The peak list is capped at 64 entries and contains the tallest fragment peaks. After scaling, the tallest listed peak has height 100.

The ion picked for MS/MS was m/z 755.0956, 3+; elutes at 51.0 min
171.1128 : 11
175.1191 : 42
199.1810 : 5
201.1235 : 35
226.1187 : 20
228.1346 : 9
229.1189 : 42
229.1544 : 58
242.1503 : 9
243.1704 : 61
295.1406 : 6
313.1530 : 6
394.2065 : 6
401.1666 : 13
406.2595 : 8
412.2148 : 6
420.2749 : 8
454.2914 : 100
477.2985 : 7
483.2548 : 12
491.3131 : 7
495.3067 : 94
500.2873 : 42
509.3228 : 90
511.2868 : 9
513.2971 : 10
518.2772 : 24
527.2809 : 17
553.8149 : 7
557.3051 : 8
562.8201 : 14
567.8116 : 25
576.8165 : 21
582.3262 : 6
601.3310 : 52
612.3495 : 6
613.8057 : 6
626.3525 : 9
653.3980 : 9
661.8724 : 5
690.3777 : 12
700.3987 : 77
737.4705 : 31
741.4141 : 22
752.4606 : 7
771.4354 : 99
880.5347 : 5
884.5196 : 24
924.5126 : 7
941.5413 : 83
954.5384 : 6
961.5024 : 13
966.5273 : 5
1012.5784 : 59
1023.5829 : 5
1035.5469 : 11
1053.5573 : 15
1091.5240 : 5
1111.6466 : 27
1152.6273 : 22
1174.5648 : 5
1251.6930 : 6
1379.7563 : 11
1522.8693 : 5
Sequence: VEGDVKLPQSVVAGIAVTPLDR, confident
Formula: C100H171N27O32
Monoisotopic mass: 2262.2583 Da
Precursor error: +2.9 ppm
Share of listed intensity explained: 61%
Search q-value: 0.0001
Protein: Outer membrane protein P1 (MXAN_7040, Q1CWS0)
Observed mass: 2262.265 Da
Annotation: {"171.1128": "internal-VA", "175.1191": "y_1", "201.1235": "a_2", "226.1187": "internal-PQ", "228.1346": "internal-VAG", "229.1189": "b_2", "242.1503": "internal-AGI", "295.1406": "internal-PQS-H2O", "313.1530": "internal-PQS", "401.1666": "b_4", "483.2548": "y_4-NH3", "500.2873": "y_4", "511.2868": "internal-PQSVV", "518.2772": "b_10-H2O 2+", "527.2809": "b_10 2+", "567.8116": "b_11-H2O 2+", "576.8165": "b_11 2+", "582.3262": "internal-PQSVVA", "601.3310": "y_5", "626.3525": "b_12 2+", "661.8724": "b_13 2+", "690.3777": "b_14 2+", "700.3987": "y_6", "741.4141": "b_7", "771.4354": "y_7", "884.5196": "y_8", "924.5126": "y_9-NH3", "941.5413": "y_9", "966.5273": "b_9", "1012.5784": "y_10", "1035.5469": "b_10-H2O", "1053.5573": "b_10", "1111.6466": "y_11", "1152.6273": "b_11", "1251.6930": "b_12", "1379.7563": "b_14", "1522.8693": "y_15"}

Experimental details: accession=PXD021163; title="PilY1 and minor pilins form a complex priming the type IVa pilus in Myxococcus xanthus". The sample under study is from Myxococcus xanthus DK 1622. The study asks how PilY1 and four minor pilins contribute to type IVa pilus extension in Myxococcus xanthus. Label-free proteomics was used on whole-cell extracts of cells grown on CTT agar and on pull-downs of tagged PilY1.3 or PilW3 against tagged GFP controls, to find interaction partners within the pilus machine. Recorded for this sample: strain: DK1622 derivative. Digest: trypsin. Which instrument? Q Exactive.